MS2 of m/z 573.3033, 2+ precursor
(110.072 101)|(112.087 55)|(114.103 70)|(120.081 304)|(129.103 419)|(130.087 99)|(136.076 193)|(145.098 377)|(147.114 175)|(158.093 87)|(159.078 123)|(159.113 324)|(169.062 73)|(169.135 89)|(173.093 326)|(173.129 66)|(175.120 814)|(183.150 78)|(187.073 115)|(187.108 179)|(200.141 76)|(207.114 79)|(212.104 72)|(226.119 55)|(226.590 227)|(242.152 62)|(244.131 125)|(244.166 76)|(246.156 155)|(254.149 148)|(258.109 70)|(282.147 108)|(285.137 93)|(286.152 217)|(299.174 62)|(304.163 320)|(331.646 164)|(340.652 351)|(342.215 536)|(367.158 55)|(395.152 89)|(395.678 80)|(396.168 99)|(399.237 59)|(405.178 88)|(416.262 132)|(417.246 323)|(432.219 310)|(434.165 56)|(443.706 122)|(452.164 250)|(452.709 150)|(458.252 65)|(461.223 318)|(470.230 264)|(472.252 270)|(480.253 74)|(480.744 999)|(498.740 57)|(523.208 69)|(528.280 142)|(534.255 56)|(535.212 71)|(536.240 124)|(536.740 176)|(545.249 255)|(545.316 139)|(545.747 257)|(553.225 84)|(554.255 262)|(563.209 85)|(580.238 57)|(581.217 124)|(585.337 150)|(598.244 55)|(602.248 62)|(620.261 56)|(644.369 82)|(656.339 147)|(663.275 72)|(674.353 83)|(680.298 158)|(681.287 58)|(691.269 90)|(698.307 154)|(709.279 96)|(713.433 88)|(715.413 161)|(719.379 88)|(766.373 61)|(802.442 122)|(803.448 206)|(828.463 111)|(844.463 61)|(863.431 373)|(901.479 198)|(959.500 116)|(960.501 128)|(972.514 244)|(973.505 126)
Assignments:
ion	m/z
immonium R-NH3	112.087
y1-NH3	158.093
a2	159.113
y1	175.120
b2	187.108
y2	246.156
y4	472.252
y8++	480.253
y5	585.337
b6-H2O	656.339
b6	674.353
y6	713.433
y7	828.463
y8	959.500
y8 iso1	960.501
Proposed peptide: SVMDKLPEAR
Match confidence: 0.99
Molecular formula: C48H84N14O16S | Calculated mass: 1144.5910 Da | Precursor error: +0.9 ppm | Matched intensity: 17% | Precursor neutral mass: 1144.592 Da

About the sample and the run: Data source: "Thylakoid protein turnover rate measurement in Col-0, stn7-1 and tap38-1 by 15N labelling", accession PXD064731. The sample analysed here came from Arabidopsis thaliana. Sample details: strain: Col-0; genotype: wild type; treatment: 15N metabolic labelling. The proteins underwent trypsin digestion. Measured on Orbitrap Exploris 240 (HCD).